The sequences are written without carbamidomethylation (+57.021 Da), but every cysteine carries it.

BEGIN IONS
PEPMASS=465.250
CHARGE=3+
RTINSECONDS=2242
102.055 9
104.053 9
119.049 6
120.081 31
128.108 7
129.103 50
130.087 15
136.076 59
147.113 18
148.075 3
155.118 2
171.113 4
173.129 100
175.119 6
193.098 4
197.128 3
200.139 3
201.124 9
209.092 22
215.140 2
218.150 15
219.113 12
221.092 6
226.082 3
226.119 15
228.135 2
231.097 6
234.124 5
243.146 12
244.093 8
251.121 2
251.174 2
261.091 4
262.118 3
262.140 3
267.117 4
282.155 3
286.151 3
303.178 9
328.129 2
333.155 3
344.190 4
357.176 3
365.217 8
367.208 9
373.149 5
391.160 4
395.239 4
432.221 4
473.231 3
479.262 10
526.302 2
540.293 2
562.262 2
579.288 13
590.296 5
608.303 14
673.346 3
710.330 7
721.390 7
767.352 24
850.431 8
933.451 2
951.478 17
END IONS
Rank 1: SLNKTEIENFAK
Assignment confidence: very high, 99%
Modifications: none
Elemental formula: C61H100N16O21
Calculated mass: 1392.7249 Da
Explained intensity: 61%
Cleavages seen: 10 of 11
Precursor neutral mass: 1392.728 Da
Order not fixed by the main ion series: S1-L2
Matched peaks: a2 173.13; y1-H2O 129.10; imm F 120.08; y1 147.11; y8 951.48; y2 218.15; y1-NH3 130.09; y5 608.30; internal NK 243.15; internal FA 219.11; y4 479.26; b2 201.12; imm E 102.06; internal EN 244.09; y7 850.43; y3 365.22; y6 721.39; internal TE 231.10; internal NF-CO 234.12; internal ENF-H2O 373.15; y5-H2O 590.30; internal ENF 391.16; internal IEN 357.18; b6 673.35; internal EN-H2O 226.08; y2-H2O 200.14; internal NFA 333.16; internal NF 262.12; internal LN 228.14; b5-H2O 526.30; y9²⁺ 540.29
Probably mixed in: YGMFEQR, charge 2, m/z 465.71; its peaks: y1 175.12; b2 221.09; y2 303.18; y3 432.22; y4 579.29; y5 710.33; y6 767.35

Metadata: Digest: trypsin. Analysis was carried out on Q Exactive.